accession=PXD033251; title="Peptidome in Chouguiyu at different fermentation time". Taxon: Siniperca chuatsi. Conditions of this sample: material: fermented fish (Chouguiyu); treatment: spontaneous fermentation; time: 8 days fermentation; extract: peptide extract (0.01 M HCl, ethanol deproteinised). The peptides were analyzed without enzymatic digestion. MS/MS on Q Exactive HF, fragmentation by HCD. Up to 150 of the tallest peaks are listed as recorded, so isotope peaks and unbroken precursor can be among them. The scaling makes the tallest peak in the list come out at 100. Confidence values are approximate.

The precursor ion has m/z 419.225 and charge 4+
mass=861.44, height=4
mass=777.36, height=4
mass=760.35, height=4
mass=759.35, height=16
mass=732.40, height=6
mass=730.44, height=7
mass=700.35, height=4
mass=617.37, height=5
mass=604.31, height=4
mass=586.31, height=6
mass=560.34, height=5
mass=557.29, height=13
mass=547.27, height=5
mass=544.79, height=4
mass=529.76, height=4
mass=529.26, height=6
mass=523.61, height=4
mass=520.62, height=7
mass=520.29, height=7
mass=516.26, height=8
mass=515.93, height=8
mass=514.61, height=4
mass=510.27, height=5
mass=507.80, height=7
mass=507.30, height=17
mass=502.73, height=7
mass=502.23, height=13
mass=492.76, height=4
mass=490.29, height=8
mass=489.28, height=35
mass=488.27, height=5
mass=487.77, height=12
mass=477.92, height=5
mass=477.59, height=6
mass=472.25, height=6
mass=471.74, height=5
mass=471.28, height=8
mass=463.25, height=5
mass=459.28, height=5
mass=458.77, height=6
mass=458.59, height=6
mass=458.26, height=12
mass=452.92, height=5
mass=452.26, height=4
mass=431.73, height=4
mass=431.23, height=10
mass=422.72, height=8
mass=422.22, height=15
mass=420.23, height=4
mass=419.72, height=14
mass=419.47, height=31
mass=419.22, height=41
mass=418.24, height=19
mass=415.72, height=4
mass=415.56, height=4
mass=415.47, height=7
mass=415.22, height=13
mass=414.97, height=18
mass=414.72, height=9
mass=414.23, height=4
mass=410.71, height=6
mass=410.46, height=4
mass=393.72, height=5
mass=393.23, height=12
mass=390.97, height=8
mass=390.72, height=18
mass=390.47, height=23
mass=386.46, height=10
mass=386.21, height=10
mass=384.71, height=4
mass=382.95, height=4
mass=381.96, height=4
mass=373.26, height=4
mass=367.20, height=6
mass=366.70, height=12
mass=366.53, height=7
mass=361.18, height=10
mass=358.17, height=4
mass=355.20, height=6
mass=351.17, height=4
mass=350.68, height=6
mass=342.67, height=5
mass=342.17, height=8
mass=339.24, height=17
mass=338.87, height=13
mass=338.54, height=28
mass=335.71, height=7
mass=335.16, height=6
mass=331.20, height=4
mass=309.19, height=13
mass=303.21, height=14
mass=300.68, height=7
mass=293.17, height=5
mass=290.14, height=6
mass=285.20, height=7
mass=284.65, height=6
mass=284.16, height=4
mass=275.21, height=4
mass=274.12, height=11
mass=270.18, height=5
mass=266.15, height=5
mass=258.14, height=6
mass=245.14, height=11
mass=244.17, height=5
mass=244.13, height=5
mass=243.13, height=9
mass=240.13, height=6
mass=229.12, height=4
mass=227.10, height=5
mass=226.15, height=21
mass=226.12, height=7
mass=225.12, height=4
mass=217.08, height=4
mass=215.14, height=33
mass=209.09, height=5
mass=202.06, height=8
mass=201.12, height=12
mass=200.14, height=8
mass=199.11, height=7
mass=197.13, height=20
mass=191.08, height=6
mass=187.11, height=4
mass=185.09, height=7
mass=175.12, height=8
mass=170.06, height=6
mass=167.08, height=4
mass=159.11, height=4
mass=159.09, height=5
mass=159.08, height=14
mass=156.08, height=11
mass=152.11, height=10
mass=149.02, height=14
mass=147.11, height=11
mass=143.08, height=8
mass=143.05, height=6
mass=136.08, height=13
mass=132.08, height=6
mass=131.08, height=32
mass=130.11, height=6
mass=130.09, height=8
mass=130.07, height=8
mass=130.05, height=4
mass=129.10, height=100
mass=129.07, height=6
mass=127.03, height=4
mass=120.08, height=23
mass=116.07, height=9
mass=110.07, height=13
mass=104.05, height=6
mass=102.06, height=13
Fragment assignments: 147.11 (y1) | 303.21 (y2) | 152.11 (y2^2) | 489.28 (y4) | 245.14 (y4^2) | 617.37 (y5) | 309.19 (y5^2) | 732.40 (y6) | 366.70 (y6^2) | 861.44 (y7) | 431.23 (y7^2) | 487.77 (y8^2) | 544.79 (y9^2) | 458.26 (y11^3) | 520.29 (y12^3) | 390.47 (y12^4) | 586.31 (b4) | 700.35 (b5) | 350.68 (b5^2) | 471.74 (b7^2) | 529.26 (b8^2) | 129.10 (y1-H2O) | 130.09 (y1-NH3) | 285.20 (y2-H2O) | 472.25 (y4-NH3) | 300.68 (y5-NH3^2) | 422.22 (y7-H2O^2) | 284.65 (b4-H2O^2) | 342.17 (b5-NH3^2) | 274.12 (a2) | 414.72 (precursor-H2O^4) | 414.97 (precursor-NH3^4) | 419.22 (precursor^4) | 471.28 (internal WRK) | 102.06 (imm. E) | 159.09 (imm. W) | 342.67 (b5-NH3^2+i) | 367.20 (y6^2+i) | 390.72 (y12^4+i) | 390.97 (y12^4+2i) | 419.47 (precursor^4+i) | 419.72 (precursor^4+2i) | 422.72 (y7-H2O^2+i) | 431.73 (y7^2+i) | 488.27 (y8^2+i) | 490.29 (y4+i) | 520.62 (y12^3+i) | 529.76 (b8^2+i)
Candidate sequences: {"DWRKNIEDKADRK": "firm, 99%"}
Mods: none
Molecular formula: C71H116N24O23
Theoretical neutral mass: 1672.8645 Da
Bonds covered: 10 of 12
From protein: Troponin I (B9VJM2)
Protein positions: 153-165